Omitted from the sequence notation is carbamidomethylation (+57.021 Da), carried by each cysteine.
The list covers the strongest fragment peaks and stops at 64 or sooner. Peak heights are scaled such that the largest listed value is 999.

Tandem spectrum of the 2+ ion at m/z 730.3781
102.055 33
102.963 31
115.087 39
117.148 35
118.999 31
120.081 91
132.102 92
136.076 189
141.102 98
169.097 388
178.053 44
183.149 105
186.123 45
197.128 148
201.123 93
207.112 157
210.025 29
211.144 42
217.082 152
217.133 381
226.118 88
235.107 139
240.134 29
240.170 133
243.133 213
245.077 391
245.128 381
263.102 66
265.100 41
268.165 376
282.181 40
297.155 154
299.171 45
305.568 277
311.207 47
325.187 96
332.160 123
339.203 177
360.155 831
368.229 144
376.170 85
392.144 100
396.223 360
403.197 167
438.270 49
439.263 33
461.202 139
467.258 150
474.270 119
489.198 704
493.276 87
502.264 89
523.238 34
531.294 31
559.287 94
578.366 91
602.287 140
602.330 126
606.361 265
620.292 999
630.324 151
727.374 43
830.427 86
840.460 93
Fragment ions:
imm E: 102.055
imm F: 120.081
y1: 132.102
imm Y: 136.076
a2: 207.112
GAP internal: 226.118
b2: 235.107
y2-H2O: 243.133
PAV internal: 268.165
API internal: 282.181
AVGA internal: 299.171
PAVG internal: 325.187
b3: 332.160
GAPI internal: 339.203
PFD internal: 360.155
y3: 376.170
FDE internal: 392.144
PAVGA internal: 396.223
b4: 403.197
a5: 474.270
PFDE internal: 489.198
PAVGAP internal: 493.276
b5: 502.264
y4: 523.238
a6: 531.294
b6: 559.287
y5-H2O: 602.287
a7: 602.330
y5: 620.292
b7: 630.324
b8: 727.374
y7: 830.427
b9: 840.460
Best match: AYPAVGAPIPFDEI [very strong, 99%]
Modifications: none | Elemental formula: C70H102N14O20 | Theoretical neutral mass: 1458.7395 Da | Mass error: +1.5 ppm | Matched intensity: 60% | From protein: Collagen alpha-1(X) chain (Col10a1, Q05306) | Taxon: Mus musculus | Neutral mass: 1458.742 Da | Residues whose order the peaks leave open: A1-Y2, D12-E13

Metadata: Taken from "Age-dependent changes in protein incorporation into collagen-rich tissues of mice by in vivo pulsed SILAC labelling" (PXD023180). Sample organism: Mus musculus. Experimental condition: treatment: pulsed SILAC heavy lysine diet. Enzyme: trypsin. The technique used to fragment the peptides was HCD.